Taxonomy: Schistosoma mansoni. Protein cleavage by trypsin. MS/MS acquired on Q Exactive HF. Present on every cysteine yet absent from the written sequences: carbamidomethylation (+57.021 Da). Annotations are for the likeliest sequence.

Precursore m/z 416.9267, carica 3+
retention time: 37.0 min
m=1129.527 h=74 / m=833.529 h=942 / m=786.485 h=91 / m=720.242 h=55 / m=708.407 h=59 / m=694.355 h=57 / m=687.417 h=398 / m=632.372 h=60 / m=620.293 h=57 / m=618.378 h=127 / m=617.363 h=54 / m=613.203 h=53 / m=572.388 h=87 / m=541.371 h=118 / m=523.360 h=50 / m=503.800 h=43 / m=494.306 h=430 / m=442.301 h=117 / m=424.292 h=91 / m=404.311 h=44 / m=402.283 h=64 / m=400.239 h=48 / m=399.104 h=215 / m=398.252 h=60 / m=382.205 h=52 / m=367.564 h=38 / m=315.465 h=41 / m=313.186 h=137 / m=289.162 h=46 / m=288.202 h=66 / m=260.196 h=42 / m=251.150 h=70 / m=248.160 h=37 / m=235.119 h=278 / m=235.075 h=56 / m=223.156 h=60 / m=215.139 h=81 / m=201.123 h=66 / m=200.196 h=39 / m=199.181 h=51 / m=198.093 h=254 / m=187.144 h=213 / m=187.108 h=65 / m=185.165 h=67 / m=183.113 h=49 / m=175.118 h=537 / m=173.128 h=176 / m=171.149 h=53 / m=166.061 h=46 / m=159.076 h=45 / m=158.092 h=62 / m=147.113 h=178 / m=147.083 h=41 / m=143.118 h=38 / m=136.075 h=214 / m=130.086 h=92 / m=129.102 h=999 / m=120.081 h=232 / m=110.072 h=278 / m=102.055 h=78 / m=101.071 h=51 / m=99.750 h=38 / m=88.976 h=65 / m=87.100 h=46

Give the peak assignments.
147.113 y1, 260.196 y2, 494.306 y4, 708.407 y6, 442.301 b4, 541.371 b5, 129.102 y1-H2O, 130.086 y1-NH3, 424.292 b4-H2O, 523.360 b5-H2O, 110.072 immonium H

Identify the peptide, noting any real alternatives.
{"KLVTVVDPHIK": 0.99}

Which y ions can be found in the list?
y1, y2, y4 and y6.

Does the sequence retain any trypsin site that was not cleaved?
1 found, after K1.

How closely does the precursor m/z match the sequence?
The theoretical value, m/z 416.9273, yields a relative error of -1.5 ppm.

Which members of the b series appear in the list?
b4 and b5.